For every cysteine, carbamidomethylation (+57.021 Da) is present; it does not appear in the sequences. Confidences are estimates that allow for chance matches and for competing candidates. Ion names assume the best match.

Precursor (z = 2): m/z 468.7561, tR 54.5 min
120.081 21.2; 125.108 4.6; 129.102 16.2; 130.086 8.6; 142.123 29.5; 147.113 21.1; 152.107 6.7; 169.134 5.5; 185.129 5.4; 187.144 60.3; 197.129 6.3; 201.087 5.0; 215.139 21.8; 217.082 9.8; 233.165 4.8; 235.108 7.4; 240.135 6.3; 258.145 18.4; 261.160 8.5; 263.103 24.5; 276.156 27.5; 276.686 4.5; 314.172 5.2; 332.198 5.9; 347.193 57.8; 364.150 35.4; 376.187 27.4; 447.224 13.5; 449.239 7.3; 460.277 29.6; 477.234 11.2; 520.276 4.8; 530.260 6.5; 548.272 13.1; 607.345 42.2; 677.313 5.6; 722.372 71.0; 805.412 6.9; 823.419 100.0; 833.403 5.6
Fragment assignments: 120.081 (imm. F) | 129.102 (y1-H2O) | 130.086 (y1-NH3) | 147.113 (y1) | 185.129 (LA internal) | 187.144 (a2) | 197.129 (b2-H2O) | 201.087 (AE internal) | 215.139 (b2) | 217.082 (TD internal) | 233.165 (FL-CO internal) | 235.108 (DF-CO internal) | 258.145 (y2-H2O) | 261.160 (FL internal) | 263.103 (DF internal) | 276.156 (y2) | 314.172 (LAE internal) | 332.198 (FLA internal) | 347.193 (y3) | 364.150 (TDF internal) | 376.187 (DFL internal) | 447.224 (DFLA internal) | 449.239 (a4) | 460.277 (y4) | 477.234 (b4) | 607.345 (y5) | 722.372 (y6) | 805.412 (y7-H2O) | 823.419 (y7)
Best match: ITDFLAEK
Probability: 0.99
Alternatives: none
Mods: none | Elemental formula: C43H69N9O14 | Explained intensity: 88% | Cleavages seen: 7 of 7 | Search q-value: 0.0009 | Species: Dehalobacter restrictus | Order taken from the database: none

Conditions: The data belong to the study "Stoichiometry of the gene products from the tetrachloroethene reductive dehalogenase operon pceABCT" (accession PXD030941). Material from Dehalobacter restrictus was analysed. Digest: trypsin. Instrument: Orbitrap Exploris 480, HCD.